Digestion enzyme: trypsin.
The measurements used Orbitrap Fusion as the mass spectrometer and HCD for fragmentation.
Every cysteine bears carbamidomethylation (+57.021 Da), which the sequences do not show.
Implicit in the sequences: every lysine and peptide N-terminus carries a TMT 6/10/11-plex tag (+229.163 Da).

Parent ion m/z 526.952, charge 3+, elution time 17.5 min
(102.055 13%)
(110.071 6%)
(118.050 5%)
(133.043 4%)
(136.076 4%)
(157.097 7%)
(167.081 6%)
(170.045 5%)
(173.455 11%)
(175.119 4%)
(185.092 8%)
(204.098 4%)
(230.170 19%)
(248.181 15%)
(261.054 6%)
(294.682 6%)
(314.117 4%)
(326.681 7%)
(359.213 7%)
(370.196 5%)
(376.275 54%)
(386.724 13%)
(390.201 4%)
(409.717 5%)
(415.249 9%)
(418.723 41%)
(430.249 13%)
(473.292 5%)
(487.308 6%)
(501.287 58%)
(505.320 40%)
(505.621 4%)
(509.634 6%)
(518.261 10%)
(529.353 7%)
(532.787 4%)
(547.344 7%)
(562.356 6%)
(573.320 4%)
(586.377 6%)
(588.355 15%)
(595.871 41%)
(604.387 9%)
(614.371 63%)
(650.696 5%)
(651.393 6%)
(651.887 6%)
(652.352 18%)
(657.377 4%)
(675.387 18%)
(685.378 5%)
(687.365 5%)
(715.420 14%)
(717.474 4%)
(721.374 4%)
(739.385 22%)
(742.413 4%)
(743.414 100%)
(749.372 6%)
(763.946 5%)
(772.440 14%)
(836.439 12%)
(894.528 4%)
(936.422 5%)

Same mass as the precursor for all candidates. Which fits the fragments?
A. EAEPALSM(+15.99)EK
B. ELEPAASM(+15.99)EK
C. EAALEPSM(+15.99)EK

(C)

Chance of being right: 99%
Matched peaks: imm. E at 102.055; internal PS-CO at 157.097; internal PS-H2O at 167.081; internal PS at 185.092; whole tag at 230.170; y3-CH4SO++ at 294.682; y3++ at 326.681; b1 at 359.213; y4++ at 370.196; y1 at 376.275; y5-CH4SO++ at 386.724; y5-H2O++ at 409.717; y5++ at 418.723; b2 at 430.249; a3 at 473.292; y2-H2O at 487.308; b3 at 501.287; y2 at 505.320; precursor-CH4SO+++ at 505.621; a4 at 586.377; y3-CH4SO at 588.355; b4 at 614.371; y3 at 652.352; y4-CH4SO at 675.387; a5 at 715.420; y4-H2O at 721.374; y4 at 739.385; b5 at 743.414; y5-CH4SO at 772.440; y5 at 836.439